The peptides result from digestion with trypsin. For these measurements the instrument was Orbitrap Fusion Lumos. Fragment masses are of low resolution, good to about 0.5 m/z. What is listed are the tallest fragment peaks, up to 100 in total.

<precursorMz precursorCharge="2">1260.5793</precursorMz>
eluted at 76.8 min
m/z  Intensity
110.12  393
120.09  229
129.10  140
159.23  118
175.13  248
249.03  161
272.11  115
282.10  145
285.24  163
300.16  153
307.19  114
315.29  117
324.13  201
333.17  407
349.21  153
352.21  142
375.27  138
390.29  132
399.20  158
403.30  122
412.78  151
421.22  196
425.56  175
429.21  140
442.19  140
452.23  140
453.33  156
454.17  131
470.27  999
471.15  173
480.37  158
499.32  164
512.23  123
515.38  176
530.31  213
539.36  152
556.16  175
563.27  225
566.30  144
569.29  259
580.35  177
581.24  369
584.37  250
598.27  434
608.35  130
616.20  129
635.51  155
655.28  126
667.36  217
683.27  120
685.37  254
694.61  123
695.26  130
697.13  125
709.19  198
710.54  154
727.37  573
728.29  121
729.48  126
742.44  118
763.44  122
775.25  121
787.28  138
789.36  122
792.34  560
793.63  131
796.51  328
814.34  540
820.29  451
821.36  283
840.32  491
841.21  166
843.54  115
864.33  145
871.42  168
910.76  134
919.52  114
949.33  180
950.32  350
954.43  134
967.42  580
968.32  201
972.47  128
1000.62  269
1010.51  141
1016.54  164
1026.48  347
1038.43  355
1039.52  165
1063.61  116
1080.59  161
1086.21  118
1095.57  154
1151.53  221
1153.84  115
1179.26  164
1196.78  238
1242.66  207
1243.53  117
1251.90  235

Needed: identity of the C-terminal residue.
Lysine, written K.

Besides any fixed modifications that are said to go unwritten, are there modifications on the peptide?
Yes, report carbamidomethylation on C5.

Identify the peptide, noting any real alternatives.
GFFGC[Carbamidomethyl]NHFALTNQWLEQHGEK
Estimated probability: 0.99

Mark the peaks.
| m/z | ion |
|---|---|
| 333.17 | y3+ |
| 470.27 | y4+ |
| 598.27 | y5+ |
| 727.37 | y6+ |
| 840.32 | y7+ |
| 1026.48 | y8+ |
| 685.37 | y11++ |
| 919.52 | y15++ |
| 352.21 | b3+ |
| 569.29 | b5+ |
| 683.27 | b6+ |
| 820.29 | b7+ |
| 967.42 | b8+ |
| 1038.43 | b9+ |
| 1151.53 | b10+ |
| 129.10 | y1-H2O+ |
| 452.23 | y4-H2O+ |
| 581.24 | y5-NH3+ |
| 949.33 | b8-H2O+ |
| 950.32 | b8-NH3+ |
| 324.13 | a3+ |
| 655.28 | a6+ |
| 792.34 | a7+ |
| 1010.51 | a9+ |
| 110.12 | immonium H |
| 120.09 | immonium F |
| 159.23 | immonium W |
| 471.15 | y4+ isotope |
| 728.29 | y6+ isotope |
| 821.36 | b7+ isotope |
| 841.21 | y7+ isotope |
| 968.32 | b8+ isotope |
| 1039.52 | b9+ isotope |

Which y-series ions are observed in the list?
y3, y4, y5, y6, y7, y8, y11 and y15.

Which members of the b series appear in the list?
b3, b5, b6, b7, b8, b9 and b10.

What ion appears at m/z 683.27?
The signal at m/z 683.27 corresponds to b6+, namely the first 6 residues (GFFGCN), charge 1+.

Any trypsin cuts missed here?
Count: 0.